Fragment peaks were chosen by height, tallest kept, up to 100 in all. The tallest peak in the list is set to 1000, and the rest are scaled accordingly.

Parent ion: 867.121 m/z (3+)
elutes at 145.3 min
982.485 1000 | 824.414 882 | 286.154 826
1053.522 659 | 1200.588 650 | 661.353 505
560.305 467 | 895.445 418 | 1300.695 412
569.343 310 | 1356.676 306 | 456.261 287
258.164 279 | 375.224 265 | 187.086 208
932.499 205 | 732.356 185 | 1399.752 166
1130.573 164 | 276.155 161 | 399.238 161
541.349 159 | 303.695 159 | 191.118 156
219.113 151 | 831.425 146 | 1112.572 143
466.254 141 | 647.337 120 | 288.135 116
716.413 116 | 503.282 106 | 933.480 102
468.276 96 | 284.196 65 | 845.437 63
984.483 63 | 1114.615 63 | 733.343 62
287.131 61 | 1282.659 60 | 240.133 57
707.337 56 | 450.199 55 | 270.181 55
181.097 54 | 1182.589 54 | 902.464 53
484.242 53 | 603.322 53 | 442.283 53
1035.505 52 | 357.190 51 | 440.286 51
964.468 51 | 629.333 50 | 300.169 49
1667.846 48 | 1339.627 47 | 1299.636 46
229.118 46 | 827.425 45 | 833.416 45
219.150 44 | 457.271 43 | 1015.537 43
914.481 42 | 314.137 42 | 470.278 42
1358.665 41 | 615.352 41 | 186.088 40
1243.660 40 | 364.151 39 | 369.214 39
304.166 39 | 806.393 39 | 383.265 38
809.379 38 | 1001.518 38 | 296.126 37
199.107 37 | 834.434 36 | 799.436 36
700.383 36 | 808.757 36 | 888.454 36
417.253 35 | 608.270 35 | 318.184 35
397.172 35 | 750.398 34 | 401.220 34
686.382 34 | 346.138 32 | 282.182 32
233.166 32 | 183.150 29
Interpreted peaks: {"y2 +EK": 276.16, "y3 +V": 375.22, "y4 +Q": 503.28, "y5 +G": 560.31, "y6 +T": 661.35, "y7 +Y": 824.41, "y8 +A": 895.45, "y9 +S": 982.49, "y10 +A": 1053.52, "y11 +F": 1200.59, "y13 +GV": 1356.68, "y16 +PTL": 1667.85, "y16(2+)": 834.43, "b2 +VW": 286.15, "b3 +L": 399.24, "b4 +G": 456.26, "b5 +I": 569.34, "b6 +F": 716.41, "b8 +TD": 932.50, "b10 +PT": 1130.57, "b11 +L": 1243.66, "b12 +G": 1300.70, "b13 +V": 1399.75, "y7-18": 806.39, "y9-18": 964.47, "y10-18": 1035.51, "y11-18": 1182.59, "y18-18(2+)": 933.48, "b8-18": 914.48, "b10-18": 1112.57, "a2": 258.16, "a5": 541.35, "internal PT-18": 181.10, "internal GQ": 186.09, "internal FA-28": 191.12, "internal PT": 199.11, "internal FA": 219.11, "internal VE": 229.12, "internal LGV": 270.18, "internal LGI": 284.20, "internal TDP-18": 296.13, "internal WL": 300.17, "internal GVF": 304.17, "internal TDP": 314.14, "internal FTD-18": 346.14, "internal WLG": 357.19, "internal FTD": 364.15, "internal PTLG": 369.21, "internal LGVF": 417.25, "internal YTGQ": 450.20, "internal WLGI": 470.28, "internal PTLGVF": 615.35}
Candidate: VWLGIFTDPTLGVFASAYTGQVEK (confident)
Chemical formula: C123H183N27O35
Monoisotopic mass: 2598.3370 Da
Cleavages seen: 19 of 23
Precursor neutral mass: 2598.341 Da
Residues the ladder does not order: V1-W2, T7-D8, P9-T10, E23-K24

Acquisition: Species: Streptococcus mutans serotype C. The sample: material: cytoplasmic membrane; medium: Terleckyj defined medium; genotype: srtA deletion. enzyme=trypsin. Mass spectrometer: Q Exactive HF.